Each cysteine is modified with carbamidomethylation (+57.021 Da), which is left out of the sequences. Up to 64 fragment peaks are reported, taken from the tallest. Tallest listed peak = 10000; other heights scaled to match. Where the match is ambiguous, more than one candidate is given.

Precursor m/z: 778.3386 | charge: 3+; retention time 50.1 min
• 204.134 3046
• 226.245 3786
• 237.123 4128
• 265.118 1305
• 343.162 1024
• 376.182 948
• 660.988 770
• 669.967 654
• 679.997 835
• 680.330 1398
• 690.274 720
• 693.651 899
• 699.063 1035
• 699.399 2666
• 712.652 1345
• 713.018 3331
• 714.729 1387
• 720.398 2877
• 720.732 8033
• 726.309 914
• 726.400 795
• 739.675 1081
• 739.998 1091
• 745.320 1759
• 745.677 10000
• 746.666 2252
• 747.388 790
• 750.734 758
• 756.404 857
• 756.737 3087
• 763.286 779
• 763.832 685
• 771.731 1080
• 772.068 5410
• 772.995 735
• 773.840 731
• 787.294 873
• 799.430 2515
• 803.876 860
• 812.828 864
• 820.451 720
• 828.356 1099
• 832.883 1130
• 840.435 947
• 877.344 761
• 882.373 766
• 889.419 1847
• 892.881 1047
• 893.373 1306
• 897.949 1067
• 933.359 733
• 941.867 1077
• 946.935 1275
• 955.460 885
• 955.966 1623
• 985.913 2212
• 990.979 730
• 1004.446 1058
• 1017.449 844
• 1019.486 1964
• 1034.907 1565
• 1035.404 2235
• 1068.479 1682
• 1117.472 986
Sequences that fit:
  VGADDLS(+79.97)DS(+79.97)EKEKPNLVGDGK: fairly high
Mods: phosphorylation on S7 and phosphorylation on S9; Elemental formula: C90H151N25O43P2; Monoisotopic mass: 2331.9873 Da; Precursor error: +2.9 ppm; Measured neutral mass: 2331.994 Da; Order not fixed by the main ion series: A3-D4, D5-K13, P14-V17, G18-D19, G20-K21
What each peak is:
• 204.134 3046 <y2>
• 226.245 3786 <?>
• 237.123 4128 <?>
• 265.118 1305 <?>
• 343.162 1024 <b4>
• 376.182 948 <y4>
• 660.988 770 <?>
• 669.967 654 <?>
• 679.997 835 <?>
• 680.330 1398 <?>
• 690.274 720 <?>
• 693.651 899 <?>
• 699.063 1035 <?>
• 699.399 2666 <?>
• 712.652 1345 <?>
• 713.018 3331 <?>
• 714.729 1387 <?>
• 720.398 2877 <?>
• 720.732 8033 <?>
• 726.309 914 <y19^3+>
• 726.400 795 <?>
• 739.675 1081 <?>
• 739.998 1091 <?>
• 745.320 1759 <?>
• 745.677 10000 <p-H3PO4^3+>
• 746.666 2252 <?>
• 747.388 790 <?>
• 750.734 758 <?>
• 756.404 857 <?>
• 756.737 3087 <?>
• 763.286 779 <?>
• 763.832 685 <?>
• 771.731 1080 <?>
• 772.068 5410 <?>
• 772.995 735 <?>
• 773.840 731 <?>
• 787.294 873 <?>
• 799.430 2515 <y8>
• 803.876 860 <?>
• 812.828 864 <?>
• 820.451 720 <?>
• 828.356 1099 <?>
• 832.883 1130 <y15-H3PO4^2+>
• 840.435 947 <?>
• 877.344 761 <?>
• 882.373 766 <?>
• 889.419 1847 <y16-H3PO4^2+>
• 892.881 1047 <?>
• 893.373 1306 <?>
• 897.949 1067 <?>
• 933.359 733 <?>
• 941.867 1077 <?>
• 946.935 1275 <y17-H3PO4^2+>
• 955.460 885 <?>
• 955.966 1623 <?>
• 985.913 2212 <?>
• 990.979 730 <?>
• 1004.446 1058 <y18-H3PO4^2+>
• 1017.449 844 <?>
• 1019.486 1964 <?>
• 1034.907 1565 <?>
• 1035.404 2235 <?>
• 1068.479 1682 <y20-H3PO4^2+>
• 1117.472 986 <y20^2+>

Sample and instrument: The sample derives from Arabidopsis thaliana. Recorded for this sample: strain: Col-0; genotype: wild type; material: root; treatment: abscisic acid (ABA); dose: 50 µM; time: 0 min; extract: phosphopeptide enrichment (HAMMOC). Proteolysis: trypsin. These are HCD spectra acquired on Q Exactive.